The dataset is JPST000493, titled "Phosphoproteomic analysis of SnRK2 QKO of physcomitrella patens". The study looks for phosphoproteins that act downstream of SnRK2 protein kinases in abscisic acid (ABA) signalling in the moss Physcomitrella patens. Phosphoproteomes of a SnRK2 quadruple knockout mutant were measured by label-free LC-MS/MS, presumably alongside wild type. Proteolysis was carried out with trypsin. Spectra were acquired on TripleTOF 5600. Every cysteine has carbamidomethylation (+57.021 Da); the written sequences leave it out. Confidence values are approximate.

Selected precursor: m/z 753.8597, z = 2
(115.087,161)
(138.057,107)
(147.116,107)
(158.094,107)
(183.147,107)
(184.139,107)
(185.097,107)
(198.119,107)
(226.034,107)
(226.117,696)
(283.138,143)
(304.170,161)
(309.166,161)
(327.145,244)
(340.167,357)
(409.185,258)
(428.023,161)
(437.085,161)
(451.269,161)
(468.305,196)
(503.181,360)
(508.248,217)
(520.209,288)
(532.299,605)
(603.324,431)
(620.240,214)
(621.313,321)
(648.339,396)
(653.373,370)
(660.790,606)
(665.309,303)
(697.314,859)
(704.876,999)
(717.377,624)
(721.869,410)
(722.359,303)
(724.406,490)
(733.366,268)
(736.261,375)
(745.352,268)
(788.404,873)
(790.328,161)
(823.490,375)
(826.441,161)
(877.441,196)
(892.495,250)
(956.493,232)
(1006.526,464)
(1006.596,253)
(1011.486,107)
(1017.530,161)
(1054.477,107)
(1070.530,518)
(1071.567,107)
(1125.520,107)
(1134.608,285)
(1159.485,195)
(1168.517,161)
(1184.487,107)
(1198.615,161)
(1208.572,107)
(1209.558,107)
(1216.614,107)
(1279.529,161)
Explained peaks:
158.094,y1-NH3
183.147,a2
283.138,int(NAP)
532.299,y4
603.324,y5
620.240,b5
648.339,y12-H3PO4 2+
653.373,y6-CH4SO
697.314,y12 2+
704.876,precursor-H3PO4 2+
717.377,y6
724.406,y7-CH4SO
745.352,precursor-NH3 2+
788.404,y7
877.441,b9-H3PO4
956.493,y9-H3PO4
1054.477,y9
1070.530,y10-H3PO4
1168.517,y10
1198.615,y11-H3PO4
1279.529,y11-NH3
Proposed peptide: IPQNS[Phospho]VANAPM[Oxidation]IR - secure
Mods: phosphorylation on S5 and oxidation on M11; Theoretical neutral mass: 1505.7062 Da; Precursor error: -0.9 ppm; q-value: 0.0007; Neutral mass: 1505.705 Da